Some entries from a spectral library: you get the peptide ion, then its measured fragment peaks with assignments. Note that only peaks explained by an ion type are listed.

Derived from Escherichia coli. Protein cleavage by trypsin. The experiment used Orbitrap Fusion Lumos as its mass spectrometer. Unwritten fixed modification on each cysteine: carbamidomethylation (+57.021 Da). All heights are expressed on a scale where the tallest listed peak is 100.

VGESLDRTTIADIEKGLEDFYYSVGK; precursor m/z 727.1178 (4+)
120.081	23	F immonium
129.102	55	a(2)
136.076	43	Y immonium
157.097	32	b(2)
204.134	41	y(2)
300.156	18	internal-IAD
303.202	25	y(3)
390.235	39	y(4)
553.297	43	y(5)
703.355	17	y(12)^2
716.360	21	y(6)
863.437	20	y(7)
874.106	22	y(23)^3
874.443	59	y(23)^3 13C
917.458	72	y(16)^2
936.133	100	y(25)^3
959.476	23	b(9)
1107.500	33	y(9)
1277.606	50	y(11)
Certainty: high, 99%